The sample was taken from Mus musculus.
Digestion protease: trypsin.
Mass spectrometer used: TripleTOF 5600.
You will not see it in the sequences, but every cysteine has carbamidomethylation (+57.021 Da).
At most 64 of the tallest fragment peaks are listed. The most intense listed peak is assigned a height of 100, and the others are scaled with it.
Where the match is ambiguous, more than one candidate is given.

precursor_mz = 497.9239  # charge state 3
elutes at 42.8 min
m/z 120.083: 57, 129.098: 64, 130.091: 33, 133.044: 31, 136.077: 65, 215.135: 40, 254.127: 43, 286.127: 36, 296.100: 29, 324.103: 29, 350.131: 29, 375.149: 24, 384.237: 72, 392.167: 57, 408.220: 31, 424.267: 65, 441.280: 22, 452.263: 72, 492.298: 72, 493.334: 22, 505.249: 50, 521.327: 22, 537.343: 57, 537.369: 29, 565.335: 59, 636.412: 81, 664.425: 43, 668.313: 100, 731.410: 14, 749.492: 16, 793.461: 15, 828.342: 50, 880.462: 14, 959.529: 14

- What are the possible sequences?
  RPPTIVCYICGR
Confidence: 0.99

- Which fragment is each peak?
  - 392.17: y3
- 505.25: y4
- 668.31: y5
- 828.34: y6
- 452.26: b4
- 565.34: b5
- 375.15: y3-NH3
- 537.34: a5
- 133.04: Imm-C(cam)
- 136.08: Imm-Y

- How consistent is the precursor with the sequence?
  Referenced to the computed m/z of 497.9235, the error is +0.8 ppm.